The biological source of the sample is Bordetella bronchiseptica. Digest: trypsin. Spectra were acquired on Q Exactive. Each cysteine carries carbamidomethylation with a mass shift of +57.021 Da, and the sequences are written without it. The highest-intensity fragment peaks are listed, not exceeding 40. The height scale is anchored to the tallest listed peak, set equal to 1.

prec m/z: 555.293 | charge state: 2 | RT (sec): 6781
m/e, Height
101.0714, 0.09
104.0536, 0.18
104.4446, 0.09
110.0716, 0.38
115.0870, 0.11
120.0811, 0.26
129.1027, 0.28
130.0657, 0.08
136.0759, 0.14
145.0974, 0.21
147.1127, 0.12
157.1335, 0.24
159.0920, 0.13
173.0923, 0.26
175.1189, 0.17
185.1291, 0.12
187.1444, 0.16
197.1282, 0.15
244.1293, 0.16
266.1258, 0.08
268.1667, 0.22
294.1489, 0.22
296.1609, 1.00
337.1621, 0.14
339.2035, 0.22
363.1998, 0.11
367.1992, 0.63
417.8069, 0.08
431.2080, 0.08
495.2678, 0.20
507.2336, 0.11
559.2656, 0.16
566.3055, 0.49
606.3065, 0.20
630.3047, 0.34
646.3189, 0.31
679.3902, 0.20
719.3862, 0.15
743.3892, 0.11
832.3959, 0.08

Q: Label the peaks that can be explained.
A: {"101.0714": "imm Q", "104.0536": "imm M", "110.0716": "imm H", "129.1027": "y1-H2O", "147.1127": "y1", "157.1335": "internal LA-CO", "185.1291": "internal LA", "197.1282": "a2", "266.1258": "internal GAH", "268.1667": "a3", "294.1489": "y2", "296.1609": "b3", "337.1621": "internal AGAH", "339.2035": "a4", "367.1992": "b4", "431.2080": "y3", "495.2678": "y5-CH4SO", "559.2656": "y5", "566.3055": "y6-CH4SO", "630.3047": "y6", "679.3902": "y7-CH4SO", "743.3892": "y7"}

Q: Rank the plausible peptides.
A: (pyro)-QLAALAGAHM(ox)K
P(correct): 99%
Also possible: n/a